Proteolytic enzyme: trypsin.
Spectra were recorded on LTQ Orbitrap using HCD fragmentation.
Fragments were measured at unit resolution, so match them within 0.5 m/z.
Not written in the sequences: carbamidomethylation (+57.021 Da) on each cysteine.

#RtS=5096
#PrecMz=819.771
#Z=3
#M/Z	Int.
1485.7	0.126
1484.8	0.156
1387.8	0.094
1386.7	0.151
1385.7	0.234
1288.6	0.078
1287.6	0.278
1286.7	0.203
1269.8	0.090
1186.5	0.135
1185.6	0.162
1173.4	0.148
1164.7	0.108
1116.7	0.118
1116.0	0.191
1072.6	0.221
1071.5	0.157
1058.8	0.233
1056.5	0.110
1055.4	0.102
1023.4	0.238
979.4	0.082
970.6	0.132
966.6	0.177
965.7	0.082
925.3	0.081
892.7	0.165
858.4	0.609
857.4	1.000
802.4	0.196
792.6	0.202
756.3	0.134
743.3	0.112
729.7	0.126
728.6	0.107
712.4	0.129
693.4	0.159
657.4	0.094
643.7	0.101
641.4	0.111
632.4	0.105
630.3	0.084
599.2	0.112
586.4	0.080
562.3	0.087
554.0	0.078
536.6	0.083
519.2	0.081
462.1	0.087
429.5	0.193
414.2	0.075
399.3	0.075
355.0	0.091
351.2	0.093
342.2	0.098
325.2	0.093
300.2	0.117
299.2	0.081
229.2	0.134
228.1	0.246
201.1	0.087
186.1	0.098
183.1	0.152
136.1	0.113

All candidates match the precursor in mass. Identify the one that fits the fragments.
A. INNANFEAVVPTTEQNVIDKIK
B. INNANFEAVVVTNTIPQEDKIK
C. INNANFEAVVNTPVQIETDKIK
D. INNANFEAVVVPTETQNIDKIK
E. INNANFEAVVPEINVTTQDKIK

B
Tally of matched b and y ions: 14 for A, 22 for B, 15 for C, 17 for D and 14 for E.

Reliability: 0.99
Peak labels: {"632.4": "y5", "857.4": "y7", "970.6": "y8", "1071.5": "y9", "1185.6": "y10", "1286.7": "y11", "1385.7": "y12", "693.4": "y12++", "1484.8": "y13", "792.6": "y14++", "892.7": "y16++", "1023.4": "y18++", "1058.8": "y19++", "1116.0": "y20++", "228.1": "b2", "342.2": "b3", "1072.6": "b10", "586.4": "b11++", "657.4": "b6-NH3", "429.5": "y7++ or y11+++", "743.3": "y13++ or y6-NH3", "858.4": "y7 iso1", "1186.5": "y10 iso1", "1485.7": "y13 iso1"}